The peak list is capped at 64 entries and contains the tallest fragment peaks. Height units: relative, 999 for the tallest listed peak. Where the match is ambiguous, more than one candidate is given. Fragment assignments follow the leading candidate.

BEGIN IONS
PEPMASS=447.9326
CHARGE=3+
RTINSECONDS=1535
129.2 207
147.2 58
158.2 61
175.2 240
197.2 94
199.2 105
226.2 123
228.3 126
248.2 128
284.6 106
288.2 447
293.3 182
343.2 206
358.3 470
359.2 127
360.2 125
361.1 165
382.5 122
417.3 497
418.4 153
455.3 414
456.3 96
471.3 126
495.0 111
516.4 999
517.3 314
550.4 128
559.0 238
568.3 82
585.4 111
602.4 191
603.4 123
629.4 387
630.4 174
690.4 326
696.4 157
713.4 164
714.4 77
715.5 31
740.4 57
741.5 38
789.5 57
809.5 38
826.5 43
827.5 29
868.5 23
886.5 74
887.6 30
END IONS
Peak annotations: 175.2 = y1; 288.2 = y2; 417.3 = y3; 516.4 = y4; 629.4 = y5; 343.2 = b3; 471.3 = b4; 585.4 = b5; 293.3 = b5++; 713.4 = b6; 826.5 = b7; 158.2 = y1-NH3; 740.4 = y6-NH3; 568.3 = b5-NH3; 696.4 = b6-NH3; 809.5 = b7-NH3; 418.4 = y3 13C; 517.3 = y4 13C; 630.4 = y5 13C; 714.4 = b6 13C; 827.5 = b7 13C
Top hit: KTLQNQLVELR
Probability correct: 99%
Chemical formula: C58H104N18O18
Precursor error: -1.2 ppm
Explained intensity: 54%
Cleavages seen: 8 of 10
Source protein: Microtubule-actin cross-linking factor 1, isoforms 1/2/3/4 (Macf1, Q9QXZ0)
Observed mass: 1340.776 Da

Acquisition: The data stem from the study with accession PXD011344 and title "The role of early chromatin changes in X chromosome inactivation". The sample is from Mus musculus. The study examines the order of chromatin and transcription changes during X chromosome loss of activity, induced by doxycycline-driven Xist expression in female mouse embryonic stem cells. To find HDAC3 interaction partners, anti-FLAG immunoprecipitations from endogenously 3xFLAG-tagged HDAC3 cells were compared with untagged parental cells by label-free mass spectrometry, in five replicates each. Peptides were generated by digestion with trypsin. Instrument: Orbitrap Fusion, HCD. Fragments were measured at unit resolution, so match them within 0.5 m/z.